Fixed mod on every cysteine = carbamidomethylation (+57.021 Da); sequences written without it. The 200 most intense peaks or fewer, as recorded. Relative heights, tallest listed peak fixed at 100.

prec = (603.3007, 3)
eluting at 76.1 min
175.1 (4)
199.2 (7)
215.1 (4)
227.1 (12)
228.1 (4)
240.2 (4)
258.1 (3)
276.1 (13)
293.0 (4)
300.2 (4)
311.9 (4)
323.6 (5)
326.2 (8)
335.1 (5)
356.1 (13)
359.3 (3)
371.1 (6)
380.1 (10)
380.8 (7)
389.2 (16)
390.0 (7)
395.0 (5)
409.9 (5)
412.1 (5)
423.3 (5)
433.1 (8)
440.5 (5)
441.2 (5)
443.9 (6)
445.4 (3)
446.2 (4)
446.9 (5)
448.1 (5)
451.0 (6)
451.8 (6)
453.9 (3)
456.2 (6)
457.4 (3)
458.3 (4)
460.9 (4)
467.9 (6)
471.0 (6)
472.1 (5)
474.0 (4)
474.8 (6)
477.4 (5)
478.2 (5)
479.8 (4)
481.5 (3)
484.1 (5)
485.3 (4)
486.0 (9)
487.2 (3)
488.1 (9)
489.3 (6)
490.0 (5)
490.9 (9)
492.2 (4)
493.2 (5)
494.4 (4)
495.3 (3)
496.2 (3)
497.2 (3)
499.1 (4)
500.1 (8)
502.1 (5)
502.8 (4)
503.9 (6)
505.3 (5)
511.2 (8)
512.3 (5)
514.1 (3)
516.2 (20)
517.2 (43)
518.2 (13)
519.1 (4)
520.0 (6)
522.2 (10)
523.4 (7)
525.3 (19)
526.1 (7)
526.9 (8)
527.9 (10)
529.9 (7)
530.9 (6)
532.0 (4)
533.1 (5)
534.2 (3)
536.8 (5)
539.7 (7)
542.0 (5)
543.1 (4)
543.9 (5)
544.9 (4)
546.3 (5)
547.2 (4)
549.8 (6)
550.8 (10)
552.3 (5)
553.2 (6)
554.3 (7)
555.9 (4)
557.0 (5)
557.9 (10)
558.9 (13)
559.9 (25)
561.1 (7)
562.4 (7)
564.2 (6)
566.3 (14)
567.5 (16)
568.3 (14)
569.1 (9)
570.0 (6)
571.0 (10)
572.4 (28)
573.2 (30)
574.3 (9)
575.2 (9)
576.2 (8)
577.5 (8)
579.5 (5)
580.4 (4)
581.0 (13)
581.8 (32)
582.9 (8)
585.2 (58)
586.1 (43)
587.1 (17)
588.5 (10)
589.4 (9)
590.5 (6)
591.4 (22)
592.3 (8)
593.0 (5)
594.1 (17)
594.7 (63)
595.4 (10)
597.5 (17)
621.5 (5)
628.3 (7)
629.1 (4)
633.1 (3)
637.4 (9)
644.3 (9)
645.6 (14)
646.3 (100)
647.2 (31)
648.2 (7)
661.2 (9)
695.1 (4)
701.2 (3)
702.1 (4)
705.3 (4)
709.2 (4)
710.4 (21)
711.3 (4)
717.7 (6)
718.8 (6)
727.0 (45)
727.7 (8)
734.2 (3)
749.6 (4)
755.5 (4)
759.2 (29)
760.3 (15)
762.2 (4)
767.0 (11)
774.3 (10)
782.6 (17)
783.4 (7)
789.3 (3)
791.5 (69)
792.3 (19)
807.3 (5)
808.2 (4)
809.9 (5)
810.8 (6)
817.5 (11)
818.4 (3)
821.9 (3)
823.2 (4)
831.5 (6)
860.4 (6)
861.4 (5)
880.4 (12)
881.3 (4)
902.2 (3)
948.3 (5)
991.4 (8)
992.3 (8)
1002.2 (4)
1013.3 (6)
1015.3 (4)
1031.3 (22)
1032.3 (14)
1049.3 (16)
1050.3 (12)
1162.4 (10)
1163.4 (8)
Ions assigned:
* 175.1 = y1
* 227.1 = b2
* 276.1 = y2
* 356.1 = b3
* 389.2 = y3
* 516.2 = b8-H2O++
* 517.2 = y4
* 518.2 = y4 M+1
* 525.3 = b8++
* 581.8 = b9++
* 597.5 = parent-H2O+++
* 646.3 = y5
* 710.4 = b11++
* 727.0 = y11++
* 759.2 = y6
* 760.3 = y6 M+1
* 767.0 = b12++
* 791.5 = y12++
* 817.5 = b13++
* 860.4 = y7
* 948.3 = b7
* 1049.3 = b8
* 1050.3 = b8 M+1
* 1162.4 = b9
* 1163.4 = b9 M+1
Suggested sequence: [+26.0157]-EAEYKDWTIEQITR
Assignment confidence: moderate, 80%
Other contenders: something else (very low, 20%)
Neutral mass: 1806.880 Da

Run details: The sample derives from Escherichia coli. The protease here was trypsin. Fragmentation mode: CID. Expect fragment mass errors of up to 0.5 m/z.